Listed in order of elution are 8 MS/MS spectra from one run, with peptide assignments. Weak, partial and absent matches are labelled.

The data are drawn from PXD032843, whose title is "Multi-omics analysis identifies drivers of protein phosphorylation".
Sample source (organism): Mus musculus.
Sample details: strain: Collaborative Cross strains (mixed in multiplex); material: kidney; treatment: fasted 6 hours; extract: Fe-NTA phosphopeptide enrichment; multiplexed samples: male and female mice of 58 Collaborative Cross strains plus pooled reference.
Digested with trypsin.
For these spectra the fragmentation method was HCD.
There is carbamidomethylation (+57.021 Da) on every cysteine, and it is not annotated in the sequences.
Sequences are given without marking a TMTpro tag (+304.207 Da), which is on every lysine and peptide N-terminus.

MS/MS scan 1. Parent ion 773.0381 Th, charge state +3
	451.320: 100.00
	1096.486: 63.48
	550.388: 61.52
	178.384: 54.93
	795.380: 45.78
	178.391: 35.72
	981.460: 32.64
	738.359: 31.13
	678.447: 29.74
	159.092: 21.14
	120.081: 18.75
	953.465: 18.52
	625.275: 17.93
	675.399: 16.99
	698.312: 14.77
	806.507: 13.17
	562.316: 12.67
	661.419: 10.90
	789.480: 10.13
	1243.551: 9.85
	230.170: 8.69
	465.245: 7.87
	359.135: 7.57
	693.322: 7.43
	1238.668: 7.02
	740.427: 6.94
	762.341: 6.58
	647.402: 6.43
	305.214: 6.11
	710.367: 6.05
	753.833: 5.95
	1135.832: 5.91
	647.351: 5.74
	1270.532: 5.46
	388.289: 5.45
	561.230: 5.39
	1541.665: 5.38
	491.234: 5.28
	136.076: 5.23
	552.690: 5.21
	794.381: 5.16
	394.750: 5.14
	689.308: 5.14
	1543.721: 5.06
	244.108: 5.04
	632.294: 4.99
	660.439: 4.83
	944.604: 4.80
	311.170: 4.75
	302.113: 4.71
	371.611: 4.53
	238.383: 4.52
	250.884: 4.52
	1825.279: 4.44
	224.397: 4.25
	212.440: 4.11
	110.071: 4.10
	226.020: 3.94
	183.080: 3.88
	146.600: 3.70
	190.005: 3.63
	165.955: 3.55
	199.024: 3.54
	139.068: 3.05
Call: CCLGWDFS(+79.97)TQQVK (prob. 0.75); CCLGWDFST(+79.97)QQVK (prob. 0.25)
Fragment annotation (first sequence):
451.32  y1+
1096.49  b6+
550.39  y2+
795.38  b4+
981.46  b5+
738.36  b3+
678.45  y3+
159.09  imm W
120.08  imm F
953.47  a5+
625.28  b2+
806.51  y4+
661.42  y3-NH3+
789.48  y4-NH3+
1243.55  b7+
465.25  b1+
359.14  int(GWD)
1238.67  y8-H3PO4+
305.21  whole tag
710.37  a3+
244.11  int(GW)
660.44  y3-H2O+
302.11  int(WD)

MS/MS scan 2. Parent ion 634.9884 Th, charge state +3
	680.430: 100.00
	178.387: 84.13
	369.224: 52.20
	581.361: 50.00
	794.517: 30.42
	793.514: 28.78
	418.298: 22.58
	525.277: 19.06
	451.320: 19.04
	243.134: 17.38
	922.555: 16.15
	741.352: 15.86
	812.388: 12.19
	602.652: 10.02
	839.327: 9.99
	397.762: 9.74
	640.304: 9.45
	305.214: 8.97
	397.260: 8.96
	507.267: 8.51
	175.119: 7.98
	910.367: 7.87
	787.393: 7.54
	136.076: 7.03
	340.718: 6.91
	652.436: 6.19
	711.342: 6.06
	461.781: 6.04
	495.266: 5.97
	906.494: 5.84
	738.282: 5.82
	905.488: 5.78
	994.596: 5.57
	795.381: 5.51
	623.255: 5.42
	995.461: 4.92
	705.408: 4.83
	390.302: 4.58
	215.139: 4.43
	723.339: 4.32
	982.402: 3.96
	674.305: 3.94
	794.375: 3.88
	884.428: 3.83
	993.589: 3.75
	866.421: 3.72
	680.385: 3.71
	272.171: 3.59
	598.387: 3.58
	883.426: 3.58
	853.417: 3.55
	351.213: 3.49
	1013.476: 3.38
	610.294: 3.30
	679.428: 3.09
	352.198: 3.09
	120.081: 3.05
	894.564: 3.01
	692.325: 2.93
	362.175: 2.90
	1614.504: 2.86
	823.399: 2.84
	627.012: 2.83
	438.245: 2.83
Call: LYVLEAATDSS(+79.97)PPR (prob. 0.95)
Mods: phosphorylation on S11
Fragment annotation:
680.43  b3+
369.22  y3+
581.36  b2+
793.51  b4+
418.30  b1+
525.28  y5-H3PO4+
243.13  int(LE)
922.56  b5+
741.35  y7-H3PO4+
812.39  y8-H3PO4+
839.33  y7+
640.30  y6-H3PO4+
305.21  whole tag
175.12  y1+
910.37  y8+
136.08  imm Y
652.44  a3+
738.28  y6+
623.26  y5+
390.30  a1+
215.14  int(LE-CO)
884.43  y9-H3PO4+ 13C
993.59  b6+
272.17  y2+
883.43  y9-H3PO4+
351.21  y3-H2O+
352.20  y3-NH3+
894.56  a5+
438.25  y4-H3PO4+

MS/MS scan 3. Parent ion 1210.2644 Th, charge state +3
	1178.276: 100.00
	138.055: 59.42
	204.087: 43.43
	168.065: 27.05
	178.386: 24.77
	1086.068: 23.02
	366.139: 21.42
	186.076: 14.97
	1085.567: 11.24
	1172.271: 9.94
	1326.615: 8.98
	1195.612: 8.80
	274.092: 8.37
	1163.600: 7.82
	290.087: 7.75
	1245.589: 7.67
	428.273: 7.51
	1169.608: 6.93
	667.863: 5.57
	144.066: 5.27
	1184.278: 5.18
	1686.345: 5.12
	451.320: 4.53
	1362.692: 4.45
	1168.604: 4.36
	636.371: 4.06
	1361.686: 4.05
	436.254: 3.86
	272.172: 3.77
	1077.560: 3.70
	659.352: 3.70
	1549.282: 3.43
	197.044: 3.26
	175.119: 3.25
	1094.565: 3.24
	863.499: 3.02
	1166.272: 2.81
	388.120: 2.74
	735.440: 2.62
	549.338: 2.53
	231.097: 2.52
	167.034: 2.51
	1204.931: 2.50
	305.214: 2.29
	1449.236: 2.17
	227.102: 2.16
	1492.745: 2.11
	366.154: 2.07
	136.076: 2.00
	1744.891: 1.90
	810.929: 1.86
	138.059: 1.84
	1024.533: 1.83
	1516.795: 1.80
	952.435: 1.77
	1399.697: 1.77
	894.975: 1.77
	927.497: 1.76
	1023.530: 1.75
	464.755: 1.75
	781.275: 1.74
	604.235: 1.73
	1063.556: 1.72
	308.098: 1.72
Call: MLSVQCATPS(+79.97)PPTSPASPTPPVNPLSSDRPR (prob. 0.80)
Fragment annotation:
1086.07  y21++ 13C
1085.57  y21++
1195.61  b8+
428.27  y3+
667.86  y12++
1362.69  b10-H3PO4+ 13C
1168.60  y23-H3PO4++
636.37  b3+
1361.69  b10-H3PO4+
436.25  b1+
272.17  y2+
659.35  y12-NH3++
175.12  y1+
1094.57  b7+
863.50  b5+
735.44  b4+
549.34  b2+
305.21  whole tag
1024.53  b6+ 13C
927.50  y8+
1023.53  b6+

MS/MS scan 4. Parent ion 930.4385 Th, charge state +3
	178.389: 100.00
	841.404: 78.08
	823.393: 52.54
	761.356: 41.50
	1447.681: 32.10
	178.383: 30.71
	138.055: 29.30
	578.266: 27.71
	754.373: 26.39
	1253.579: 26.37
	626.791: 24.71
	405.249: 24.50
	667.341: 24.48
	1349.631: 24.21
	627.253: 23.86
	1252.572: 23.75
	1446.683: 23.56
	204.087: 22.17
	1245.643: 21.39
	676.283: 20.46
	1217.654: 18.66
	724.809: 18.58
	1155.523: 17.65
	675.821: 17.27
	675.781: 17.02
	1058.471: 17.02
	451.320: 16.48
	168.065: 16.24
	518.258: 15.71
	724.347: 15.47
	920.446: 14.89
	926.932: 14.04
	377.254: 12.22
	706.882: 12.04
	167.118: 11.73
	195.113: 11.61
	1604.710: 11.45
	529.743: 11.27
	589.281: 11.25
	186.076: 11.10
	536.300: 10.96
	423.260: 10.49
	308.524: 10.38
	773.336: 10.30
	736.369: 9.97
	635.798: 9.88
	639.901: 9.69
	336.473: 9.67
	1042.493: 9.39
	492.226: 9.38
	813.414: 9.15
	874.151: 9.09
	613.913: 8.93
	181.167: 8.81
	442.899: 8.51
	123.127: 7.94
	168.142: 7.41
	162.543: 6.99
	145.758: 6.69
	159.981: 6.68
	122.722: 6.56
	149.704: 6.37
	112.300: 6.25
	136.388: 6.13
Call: GSSMSSPPPLPPPPPMS(+79.97)PSWSER (prob. 0.90)
Mods: phosphorylation on S17
Fragment annotation:
841.40  b6+
823.39  b6-H2O+
761.36  y6+
1447.68  y13-H3PO4+ 13C
578.27  y10-H3PO4++
754.37  b5+
1253.58  y11-H3PO4+ 13C
626.79  y11-H3PO4++
405.25  int(PPPL)
667.34  b4+
1349.63  y12-H3PO4+
627.25  y10++
1252.57  y11-H3PO4+
1446.68  y13-H3PO4+
1245.64  b10+
676.28  y11++ 13C
1217.65  a10+
1155.52  y10-H3PO4+
675.78  y11++
1058.47  y9-H3PO4+
920.45  b7-H2O+
167.12  int(PP-CO)
195.11  int(PP)
529.74  y9-H3PO4++
536.30  b3+
813.41  a6+

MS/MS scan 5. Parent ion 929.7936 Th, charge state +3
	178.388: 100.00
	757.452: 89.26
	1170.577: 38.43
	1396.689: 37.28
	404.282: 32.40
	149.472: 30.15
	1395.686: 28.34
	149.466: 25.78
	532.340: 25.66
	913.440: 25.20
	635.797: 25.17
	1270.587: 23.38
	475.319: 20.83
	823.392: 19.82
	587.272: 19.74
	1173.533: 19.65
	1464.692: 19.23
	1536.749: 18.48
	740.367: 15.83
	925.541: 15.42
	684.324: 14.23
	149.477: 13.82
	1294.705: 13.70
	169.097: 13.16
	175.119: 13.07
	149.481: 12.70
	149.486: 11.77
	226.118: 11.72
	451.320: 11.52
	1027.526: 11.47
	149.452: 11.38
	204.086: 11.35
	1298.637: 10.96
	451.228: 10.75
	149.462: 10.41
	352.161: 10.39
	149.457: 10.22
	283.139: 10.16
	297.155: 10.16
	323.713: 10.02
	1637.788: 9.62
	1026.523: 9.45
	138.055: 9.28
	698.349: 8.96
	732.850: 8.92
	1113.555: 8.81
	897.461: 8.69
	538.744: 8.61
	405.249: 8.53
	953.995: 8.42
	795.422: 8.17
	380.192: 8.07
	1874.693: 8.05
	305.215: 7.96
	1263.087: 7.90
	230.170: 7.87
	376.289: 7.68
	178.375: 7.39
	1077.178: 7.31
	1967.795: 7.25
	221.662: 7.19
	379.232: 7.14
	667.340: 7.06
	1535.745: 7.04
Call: VAGPQPAQTGT(+79.97)PQGSLGEYLFER (prob. 0.85); VAGPQPAQT(+79.97)GTPQGSLGEYLFER (prob. 0.10)
Mods: phosphorylation on T11
Fragment annotation (first sequence):
757.45  b5+
1170.58  y10+
1396.69  y12+ 13C
404.28  b1+
1395.69  y12+
532.34  b3+
913.44  y7+
475.32  b2+
925.54  b7+
1294.71  b11-H3PO4+
175.12  y1+
226.12  y3++
1027.53  y8+ 13C
1298.64  y11+
451.23  y3+
283.14  int(GPQ)
297.16  int(QPA)
1026.52  y8+
698.35  y12++
1113.56  y9+
380.19  int(GPQP)
305.22  whole tag
376.29  a1+
1535.75  y14-H3PO4+

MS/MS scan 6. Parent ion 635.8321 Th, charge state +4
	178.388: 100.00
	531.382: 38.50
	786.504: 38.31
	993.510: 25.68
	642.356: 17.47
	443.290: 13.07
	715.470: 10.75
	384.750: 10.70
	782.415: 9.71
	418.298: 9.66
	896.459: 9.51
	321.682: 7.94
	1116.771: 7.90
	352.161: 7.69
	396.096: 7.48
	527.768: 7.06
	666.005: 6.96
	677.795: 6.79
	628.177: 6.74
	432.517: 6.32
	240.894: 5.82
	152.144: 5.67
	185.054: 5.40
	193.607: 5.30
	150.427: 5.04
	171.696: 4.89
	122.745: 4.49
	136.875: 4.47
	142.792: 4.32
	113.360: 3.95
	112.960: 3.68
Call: LIPSAVATGTFSPNAS(+79.97)PGAEIR (prob. 0.90)
Mods: phosphorylation on S16
Fragment annotation:
531.38  b2+
786.50  b5+
993.51  y10-H3PO4+
642.36  y6+
715.47  b4+
782.42  y8-H3PO4+
418.30  b1+
896.46  y9-H3PO4+
321.68  y6++

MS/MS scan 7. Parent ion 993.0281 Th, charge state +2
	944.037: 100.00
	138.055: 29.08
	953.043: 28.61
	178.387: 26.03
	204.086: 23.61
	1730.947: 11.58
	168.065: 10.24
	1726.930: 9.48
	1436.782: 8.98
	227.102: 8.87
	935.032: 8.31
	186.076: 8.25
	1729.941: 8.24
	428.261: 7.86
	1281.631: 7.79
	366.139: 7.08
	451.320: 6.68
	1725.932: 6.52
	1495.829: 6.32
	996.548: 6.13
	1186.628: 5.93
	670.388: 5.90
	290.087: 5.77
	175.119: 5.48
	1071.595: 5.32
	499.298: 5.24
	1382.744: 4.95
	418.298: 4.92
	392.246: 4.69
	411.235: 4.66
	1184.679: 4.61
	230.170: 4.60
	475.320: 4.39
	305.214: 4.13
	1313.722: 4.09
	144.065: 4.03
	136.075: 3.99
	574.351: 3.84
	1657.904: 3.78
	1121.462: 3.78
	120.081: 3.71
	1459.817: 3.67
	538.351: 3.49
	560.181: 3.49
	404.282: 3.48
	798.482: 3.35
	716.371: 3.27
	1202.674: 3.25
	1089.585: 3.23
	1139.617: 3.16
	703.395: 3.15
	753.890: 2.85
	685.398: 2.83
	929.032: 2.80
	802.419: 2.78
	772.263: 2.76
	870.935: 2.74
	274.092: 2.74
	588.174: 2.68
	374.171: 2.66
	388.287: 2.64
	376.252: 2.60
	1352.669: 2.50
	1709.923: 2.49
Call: SLS(+79.97)ELCLISVAPGVR (prob. 0.99)
Mods: phosphorylation on S3
Fragment annotation:
944.04  precursor-H3PO4++
428.26  y4+
1495.83  y14-H3PO4+
175.12  y1+
1071.60  y10+
499.30  y5+
1382.74  y13-H3PO4+
392.25  b1+
411.24  y4-NH3+
1184.68  y11+
305.21  whole tag
1313.72  y12+
574.35  b3-H3PO4+
1459.82  b11-H3PO4+
798.48  y8+
1202.67  b8-H3PO4+
1089.59  b7-H3PO4+
703.40  b4-H3PO4+
685.40  y7+

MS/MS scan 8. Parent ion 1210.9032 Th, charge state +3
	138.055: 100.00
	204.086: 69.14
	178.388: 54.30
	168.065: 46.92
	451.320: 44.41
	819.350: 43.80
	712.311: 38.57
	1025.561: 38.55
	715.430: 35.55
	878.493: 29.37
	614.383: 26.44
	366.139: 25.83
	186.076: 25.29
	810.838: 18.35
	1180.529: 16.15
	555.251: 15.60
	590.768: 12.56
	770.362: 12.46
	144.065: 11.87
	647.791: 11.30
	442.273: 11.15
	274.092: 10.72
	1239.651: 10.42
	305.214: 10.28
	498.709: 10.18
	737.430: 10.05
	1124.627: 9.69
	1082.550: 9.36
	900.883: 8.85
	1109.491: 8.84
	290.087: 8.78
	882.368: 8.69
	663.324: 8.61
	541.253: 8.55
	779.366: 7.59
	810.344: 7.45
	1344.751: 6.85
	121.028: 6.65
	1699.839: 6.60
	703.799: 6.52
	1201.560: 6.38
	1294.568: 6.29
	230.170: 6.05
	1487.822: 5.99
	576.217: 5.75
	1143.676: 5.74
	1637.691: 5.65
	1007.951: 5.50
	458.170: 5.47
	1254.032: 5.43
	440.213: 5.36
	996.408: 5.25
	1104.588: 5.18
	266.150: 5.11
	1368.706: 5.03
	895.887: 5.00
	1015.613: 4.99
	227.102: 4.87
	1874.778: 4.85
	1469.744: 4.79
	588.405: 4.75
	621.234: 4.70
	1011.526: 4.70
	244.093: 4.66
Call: HSS(+79.97)ADNLANEMTYITETEDVFYTYK (prob. 0.50); HS(+79.97)SADNLANEMTYITETEDVFYTYK (prob. 0.50)
Fragment annotation (first sequence):
451.32  y1+
819.35  b12-H2O++
712.31  b10++
1025.56  y5+
715.43  y3+
878.49  y4+
614.38  y2+
1180.53  b8+
555.25  b7++
590.77  b8++
647.79  b9++
442.27  b1+
1239.65  y7+
305.21  whole tag
498.71  b6++
1124.63  y6+
1082.55  b8-H3PO4+
900.88  b13-H2O++
1109.49  b7+
882.37  b5+
663.32  b10-H3PO4++
779.37  b12-H3PO4++
1699.84  y11+
703.80  b10-NH3++
1294.57  b9+
1637.69  b12-H2O+
1007.95  b15-H2O++
1254.03  b19++
996.41  b6+
1368.71  y8+
1469.74  y9+
1011.53  b7-H3PO4+
244.09  int(NE)